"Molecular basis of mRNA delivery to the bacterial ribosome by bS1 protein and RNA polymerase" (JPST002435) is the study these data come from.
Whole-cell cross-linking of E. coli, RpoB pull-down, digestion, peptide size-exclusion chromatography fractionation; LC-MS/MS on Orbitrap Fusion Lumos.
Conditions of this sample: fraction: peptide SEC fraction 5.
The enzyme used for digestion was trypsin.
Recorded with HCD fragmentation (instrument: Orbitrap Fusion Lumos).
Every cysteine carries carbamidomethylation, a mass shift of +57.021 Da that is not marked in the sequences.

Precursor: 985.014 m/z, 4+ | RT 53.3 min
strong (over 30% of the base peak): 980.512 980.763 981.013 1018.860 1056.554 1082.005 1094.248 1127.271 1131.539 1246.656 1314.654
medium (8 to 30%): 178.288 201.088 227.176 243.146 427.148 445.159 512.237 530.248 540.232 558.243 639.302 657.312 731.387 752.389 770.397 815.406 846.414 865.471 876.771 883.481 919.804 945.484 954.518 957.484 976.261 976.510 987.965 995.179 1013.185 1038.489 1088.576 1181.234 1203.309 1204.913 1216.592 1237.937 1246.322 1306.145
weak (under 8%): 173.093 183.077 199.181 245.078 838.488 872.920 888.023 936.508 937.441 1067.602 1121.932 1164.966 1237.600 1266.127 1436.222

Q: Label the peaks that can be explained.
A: 731.39 (y6+); 846.41 (y7+); 945.48 (y8+); 815.41 (y14++); 872.92 (y15++); 937.44 (y16++); 987.97 (y17++); 1038.49 (y18++); 1082.01 (y19++); 1131.54 (y20++); 1216.59 (y22++); 1266.13 (y23++); 1314.65 (y24++); 876.77 (y24+++); 957.48 (y26+++); 995.18 (y27+++); 1018.86 (y28+++); 1056.55 (y29+++); 1094.25 (y30+++); 1127.27 (y31+++); 1164.97 (y32+++); 1203.31 (y33+++); 1246.32 (y34+++); 201.09 (b2+); 445.16 (b4+); 558.24 (b5+); 657.31 (b6+); 770.40 (b7+); 883.48 (b8+); 954.52 (b9+); 1067.60 (b10+); 838.49 (b16++); 888.02 (b17++); 1306.15 (y24-NH3++); 183.08 (b2-H2O+); 427.15 (b4-H2O+); 540.23 (b5-H2O+); 639.30 (b6-H2O+); 752.39 (b7-H2O+); 865.47 (b8-H2O+); 936.51 (b9-H2O+); 173.09 (a2+); 530.25 (a5+); 980.51 (prec-H2O++++); 980.76 (prec-NH3++++); 199.18 (int(LI-CO)); 227.18 (int(LI)); 243.15 (int(NK)); 245.08 (int(ED)); 981.01 (prec-NH3++++ isotope); 1246.66 (y34+++ isotope)

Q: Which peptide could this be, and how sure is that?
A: EAEDLVLIALNKPVGIVSTTEDGERDNIVDFVNHSK
ID confidence: 0.99
Close rivals: none in contention

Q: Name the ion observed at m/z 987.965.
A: The ion y17++ gives the peak at m/z 987.965; it corresponds to the last 17 residues (TEDGERDNIVDFVNHSK), charge 2+.